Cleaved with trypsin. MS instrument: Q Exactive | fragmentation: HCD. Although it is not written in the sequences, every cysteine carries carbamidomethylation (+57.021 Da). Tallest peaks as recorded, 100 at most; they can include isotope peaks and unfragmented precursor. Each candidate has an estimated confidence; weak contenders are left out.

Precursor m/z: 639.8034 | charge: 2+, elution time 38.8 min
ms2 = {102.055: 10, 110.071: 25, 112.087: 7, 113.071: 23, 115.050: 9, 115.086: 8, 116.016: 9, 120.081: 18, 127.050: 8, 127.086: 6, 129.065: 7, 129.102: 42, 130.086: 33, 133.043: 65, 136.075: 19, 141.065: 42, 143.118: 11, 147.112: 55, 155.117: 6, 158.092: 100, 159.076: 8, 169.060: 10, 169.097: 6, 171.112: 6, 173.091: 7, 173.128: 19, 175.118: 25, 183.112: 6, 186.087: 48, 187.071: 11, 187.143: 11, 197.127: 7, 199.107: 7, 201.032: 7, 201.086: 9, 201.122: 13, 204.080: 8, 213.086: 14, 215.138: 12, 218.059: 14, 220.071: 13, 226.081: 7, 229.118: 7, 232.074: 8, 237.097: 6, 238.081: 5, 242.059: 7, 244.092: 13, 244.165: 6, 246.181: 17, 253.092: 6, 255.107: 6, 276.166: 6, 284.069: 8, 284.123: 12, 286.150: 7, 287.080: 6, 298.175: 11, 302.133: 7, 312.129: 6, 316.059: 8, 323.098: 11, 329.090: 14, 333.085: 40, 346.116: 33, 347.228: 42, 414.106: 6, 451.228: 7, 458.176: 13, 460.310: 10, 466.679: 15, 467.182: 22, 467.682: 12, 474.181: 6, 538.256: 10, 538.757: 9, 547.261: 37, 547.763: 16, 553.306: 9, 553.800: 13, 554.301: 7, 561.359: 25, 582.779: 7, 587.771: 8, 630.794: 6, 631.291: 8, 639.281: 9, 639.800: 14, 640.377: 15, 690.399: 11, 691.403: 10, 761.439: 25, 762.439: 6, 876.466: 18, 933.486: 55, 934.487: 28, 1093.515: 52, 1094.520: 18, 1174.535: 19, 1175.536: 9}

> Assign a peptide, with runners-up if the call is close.
  NACGDAETITVK [99%]

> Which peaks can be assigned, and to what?
y1 147.112 | y2 246.181 | y3 347.228 | y4 460.310 | y5 561.359 | y6 690.399 | y7 761.439 | y8 876.466 | y9 933.486 | y10 1093.515 | y10(2+) 547.261 | y11(2+) 582.779 | b2 186.087 | b3 346.116 | y1-H2O 129.102 | y1-NH3 130.086 | y10-H2O(2+) 538.256 | b2-NH3 169.060 | b3-NH3 329.090 | a2 158.092 | p-H2O(2+) 630.794 | p-NH3(2+) 631.291 | p(2+) 639.800 | int. DA-CO 159.076 | int. AE-CO 173.091 | int. TV-CO 173.128 | int. TV-H2O 183.112 | int. DA 187.071 | int. TI-CO 187.143 | int. TI-H2O 197.127 | int. AE 201.086 | int. TV 201.122 | int. AC-CO 204.080 | int. TI 215.138 | int. CG 218.059 | int. AC 232.074 | int. GDA 244.092 | int. AET-H2O 284.123 | int. AET 302.133 | int. CGD 333.085 | imm. E 102.055 | imm. C(cam) 133.043 | y10-H2O(2+) iso1 538.757 | y10(2+) iso1 547.763 | y7 iso1 762.439 | y9 iso1 934.487 | y10 iso1 1094.520

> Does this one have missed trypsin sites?
Zero missed sites.